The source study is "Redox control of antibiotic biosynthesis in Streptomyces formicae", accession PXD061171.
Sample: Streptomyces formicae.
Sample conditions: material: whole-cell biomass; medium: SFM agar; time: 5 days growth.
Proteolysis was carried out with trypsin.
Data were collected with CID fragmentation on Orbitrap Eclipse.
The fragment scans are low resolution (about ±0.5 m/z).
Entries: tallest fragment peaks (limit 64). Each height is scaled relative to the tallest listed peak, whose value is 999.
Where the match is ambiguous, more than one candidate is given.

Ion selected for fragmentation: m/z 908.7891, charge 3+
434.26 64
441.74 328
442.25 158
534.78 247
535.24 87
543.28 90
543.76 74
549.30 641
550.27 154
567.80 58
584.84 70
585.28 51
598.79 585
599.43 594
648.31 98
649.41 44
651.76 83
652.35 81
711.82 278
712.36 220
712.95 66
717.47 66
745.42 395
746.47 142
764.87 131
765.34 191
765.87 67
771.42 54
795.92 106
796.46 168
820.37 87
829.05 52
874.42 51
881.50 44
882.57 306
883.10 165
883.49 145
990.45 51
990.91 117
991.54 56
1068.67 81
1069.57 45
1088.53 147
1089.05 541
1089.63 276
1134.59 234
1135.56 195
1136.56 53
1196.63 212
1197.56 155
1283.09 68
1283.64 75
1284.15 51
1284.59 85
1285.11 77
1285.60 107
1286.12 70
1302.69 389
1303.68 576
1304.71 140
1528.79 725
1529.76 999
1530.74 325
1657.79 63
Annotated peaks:
1134.59  y10
567.80  y10++
1302.69  y12 +PA
651.76  y12++
1528.79  y14 +PE
765.34  y14++
829.05  y15++ +Q
990.91  y17++ +HW
1088.53  y19++ +PV
434.26  b1 +[+304.2071]-E
549.30  b2 +D
745.42  b4 +PV
882.57  b5 +H
441.74  b5++
1068.67  b6 +W
534.78  b6++
1196.63  b7 +Q
598.79  b7++
711.82  b9++ +PE
795.92  b11++ +PA
717.47  a4
550.27  b2 iso1
746.47  b4 iso1
1069.57  b6 iso1
1135.56  y10 iso1
1197.56  b7 iso1
Top candidate: [+304.2071]-EDPVHWQPEPAPNSGFWAVTR, 0.90
Molecular formula: C119[13C]7H179N31[15N]2O35 | Calculated monoisotopic mass: 2723.3417 Da | Error: +1.4 ppm | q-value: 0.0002 | Protein match: Putative cytochrome P450 hydroxylase (KY5_2597, A0A291Q7Z9) | Protein positions: 39-59